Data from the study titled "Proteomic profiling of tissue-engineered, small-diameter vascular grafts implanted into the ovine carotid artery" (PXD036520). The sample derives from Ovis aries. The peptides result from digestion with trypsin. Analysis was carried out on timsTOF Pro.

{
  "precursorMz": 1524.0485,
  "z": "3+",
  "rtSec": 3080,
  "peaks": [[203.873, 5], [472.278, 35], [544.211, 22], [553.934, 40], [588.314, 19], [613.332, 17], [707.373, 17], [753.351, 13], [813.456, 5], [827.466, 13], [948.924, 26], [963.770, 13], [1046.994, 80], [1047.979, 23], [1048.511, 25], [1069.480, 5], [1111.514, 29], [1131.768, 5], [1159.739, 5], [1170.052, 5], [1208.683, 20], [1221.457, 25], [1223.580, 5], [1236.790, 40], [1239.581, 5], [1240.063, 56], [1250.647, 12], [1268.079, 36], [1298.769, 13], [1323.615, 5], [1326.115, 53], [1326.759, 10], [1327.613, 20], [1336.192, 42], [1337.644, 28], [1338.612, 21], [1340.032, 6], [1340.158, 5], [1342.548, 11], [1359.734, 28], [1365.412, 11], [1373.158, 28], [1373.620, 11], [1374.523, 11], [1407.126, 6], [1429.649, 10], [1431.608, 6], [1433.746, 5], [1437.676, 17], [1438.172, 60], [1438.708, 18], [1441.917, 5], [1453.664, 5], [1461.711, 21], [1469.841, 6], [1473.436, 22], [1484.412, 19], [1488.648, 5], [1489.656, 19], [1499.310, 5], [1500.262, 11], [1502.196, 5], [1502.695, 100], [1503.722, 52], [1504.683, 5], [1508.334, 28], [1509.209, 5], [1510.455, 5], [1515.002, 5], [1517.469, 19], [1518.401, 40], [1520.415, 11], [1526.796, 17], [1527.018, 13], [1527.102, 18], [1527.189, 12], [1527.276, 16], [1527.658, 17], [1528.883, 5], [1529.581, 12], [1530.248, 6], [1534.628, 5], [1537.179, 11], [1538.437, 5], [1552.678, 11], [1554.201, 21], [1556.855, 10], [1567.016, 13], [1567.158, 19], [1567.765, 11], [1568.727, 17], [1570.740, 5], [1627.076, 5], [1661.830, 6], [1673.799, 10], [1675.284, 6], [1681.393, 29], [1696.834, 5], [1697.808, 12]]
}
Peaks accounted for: 472.28 -> y4 | 1323.62 -> y11 | 1567.77 -> y13 +PF | 948.92 -> y16²⁺ +AEE | 1046.99 -> y18²⁺ +PV | 1111.51 -> y19²⁺ +E | 1268.08 -> y22²⁺ +PTD | 1407.13 -> y24²⁺ +YD | 1488.65 -> y25²⁺ +Y | 1552.68 -> y26²⁺ +Q | 827.47 -> b8 | 1239.58 -> b21²⁺ | 1337.64 -> b23²⁺ +PV | 1373.16 -> b24²⁺ +A | 1437.68 -> b25²⁺ +E | 1502.20 -> b26²⁺ +E | 1453.66 -> y12-NH3
Suggested sequence: ITVEEALAHPYLEQYYDPTDEPVAEEPFTFDMELDDLPK
Probability correct: 0.90
Other possibilities: none
Elemental formula: C208H301N43O71S
Theoretical neutral mass: 4569.0985 Da
Error: +5.5 ppm
Bonds covered: 13 of 38
Species: Ovis aries
Measured neutral mass: 4569.124 Da
Residues the ladder does not order: I1-A8, H9-E13, Y16-D17, P18-D20, P22-V23, P27-F28, T29-D35, D36-K39